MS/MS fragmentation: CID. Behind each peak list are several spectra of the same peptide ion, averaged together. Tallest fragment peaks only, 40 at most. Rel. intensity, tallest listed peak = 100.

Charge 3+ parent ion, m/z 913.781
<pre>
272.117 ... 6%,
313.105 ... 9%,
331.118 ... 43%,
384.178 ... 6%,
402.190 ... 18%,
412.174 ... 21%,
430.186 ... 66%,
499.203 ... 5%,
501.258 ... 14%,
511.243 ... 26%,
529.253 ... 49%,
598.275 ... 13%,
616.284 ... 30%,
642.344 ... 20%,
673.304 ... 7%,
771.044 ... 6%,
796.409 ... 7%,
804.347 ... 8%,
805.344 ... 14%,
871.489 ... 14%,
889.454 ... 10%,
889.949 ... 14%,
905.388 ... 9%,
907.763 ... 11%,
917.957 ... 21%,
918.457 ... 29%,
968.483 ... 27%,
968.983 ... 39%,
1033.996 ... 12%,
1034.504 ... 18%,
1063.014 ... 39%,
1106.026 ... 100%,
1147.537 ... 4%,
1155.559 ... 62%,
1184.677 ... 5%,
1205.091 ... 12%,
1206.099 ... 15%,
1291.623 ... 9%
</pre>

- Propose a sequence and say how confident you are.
  1. SAGDVVSGMTGWEDYSLITKPEQLR (99%)

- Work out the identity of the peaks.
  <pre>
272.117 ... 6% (internal GDV),
313.105 ... 9% (b4-H2O),
331.118 ... 43% (b4),
384.178 ... 6% (n/a),
402.190 ... 18% (a5),
412.174 ... 21% (b5-H2O),
430.186 ... 66% (b5),
499.203 ... 5% (n/a),
501.258 ... 14% (a6),
511.243 ... 26% (b6-H2O),
529.253 ... 49% (b6),
598.275 ... 13% (b7-H2O),
616.284 ... 30% (b7),
642.344 ... 20% (y5),
673.304 ... 7% (b8),
771.044 ... 6% (n/a),
796.409 ... 7% (y13²⁺),
804.347 ... 8% (b9),
805.344 ... 14% (n/a),
871.489 ... 14% (y7),
889.454 ... 10% (y14²⁺),
889.949 ... 14% (y14²⁺ iso1),
905.388 ... 9% (b10),
907.763 ... 11% (precursor-H2O³⁺),
917.957 ... 21% (y15²⁺),
918.457 ... 29% (y15²⁺ iso1),
968.483 ... 27% (y16²⁺),
968.983 ... 39% (y16²⁺ iso1),
1033.996 ... 12% (y17²⁺),
1034.504 ... 18% (y17²⁺ iso1),
1063.014 ... 39% (n/a),
1106.026 ... 100% (y19²⁺),
1147.537 ... 4% (n/a),
1155.559 ... 62% (y20²⁺),
1184.677 ... 5% (y10),
1205.091 ... 12% (y21²⁺),
1206.099 ... 15% (n/a),
1291.623 ... 9% (n/a)
</pre>

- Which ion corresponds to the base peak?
  m/z 1106.026 is y19²⁺: the last 19 residues (SGMTGWEDYSLITKPEQLR), charge 2+.

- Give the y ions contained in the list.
  y5, y7, y10, y13, y14, y15, y16, y17, y19, y20 and y21.

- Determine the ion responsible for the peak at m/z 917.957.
  m/z: 917.957 | Ion: y15²⁺ | Description: the last 15 residues (GWEDYSLITKPEQLR), charge 2+

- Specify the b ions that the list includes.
  b4, b5, b6, b7, b8, b9 and b10.